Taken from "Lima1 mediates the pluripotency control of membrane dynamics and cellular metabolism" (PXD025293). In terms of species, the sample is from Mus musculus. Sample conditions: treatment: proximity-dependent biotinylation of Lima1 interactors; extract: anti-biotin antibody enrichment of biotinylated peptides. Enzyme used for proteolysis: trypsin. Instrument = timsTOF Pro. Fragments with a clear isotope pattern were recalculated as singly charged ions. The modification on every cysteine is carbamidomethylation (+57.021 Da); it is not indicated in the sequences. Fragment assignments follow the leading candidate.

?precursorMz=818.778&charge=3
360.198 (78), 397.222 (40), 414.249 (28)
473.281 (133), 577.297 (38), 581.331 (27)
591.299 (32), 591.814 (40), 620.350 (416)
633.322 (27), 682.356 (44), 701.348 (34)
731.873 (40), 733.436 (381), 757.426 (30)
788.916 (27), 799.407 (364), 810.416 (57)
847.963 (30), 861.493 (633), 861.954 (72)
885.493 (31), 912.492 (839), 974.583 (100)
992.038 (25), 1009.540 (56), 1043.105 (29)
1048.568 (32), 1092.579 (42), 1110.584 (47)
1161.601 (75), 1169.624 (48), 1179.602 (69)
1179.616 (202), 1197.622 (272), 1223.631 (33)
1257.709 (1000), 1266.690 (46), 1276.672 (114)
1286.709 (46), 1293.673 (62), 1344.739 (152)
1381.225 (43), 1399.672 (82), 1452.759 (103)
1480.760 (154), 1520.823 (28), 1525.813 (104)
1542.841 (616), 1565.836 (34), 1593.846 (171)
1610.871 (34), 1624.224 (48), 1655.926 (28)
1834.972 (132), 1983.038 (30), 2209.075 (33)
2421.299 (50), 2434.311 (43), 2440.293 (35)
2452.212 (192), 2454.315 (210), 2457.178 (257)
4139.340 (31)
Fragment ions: 360.198 (y3); 397.222 (int PWL); 473.281 (y4); 620.350 (y5); 682.356 (int PTSPWL); 731.873 (b13-H2O++); 733.436 (y6); 788.916 (b14-NH3++); 799.407 (b7); 861.493 (y7); 912.492 (b8); 974.583 (y8); 1009.540 (b9); 1048.568 (y18-H2O++); 1092.579 (b10-H2O); 1110.584 (b10); 1169.624 (a11); 1179.616 (b11-H2O); 1197.622 (b11); 1257.709 (y10); 1276.672 (b12-H2O); 1344.739 (y11); 1452.759 (a13); 1480.760 (b13); 1525.813 (y13-NH3); 1542.841 (y13); 1565.836 (a14); 1593.846 (b14); 1655.926 (y14); 1834.972 (b16); 2454.315 (parent)
Best candidate: RPSPFDVLPTSPWLQLFINAR
Certainty: 99%
Competing matches: none
Monoisotopic mass: 2453.3219 Da | Bond coverage: 11 of 20 | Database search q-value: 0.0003 | From protein: Phosphoribosylformylglycinamidine synthase (Pfas, Q5SUR0) | Observed mass: 2453.312 Da | Stretches of unproven order: R1-V7, P12-W13, N19-R21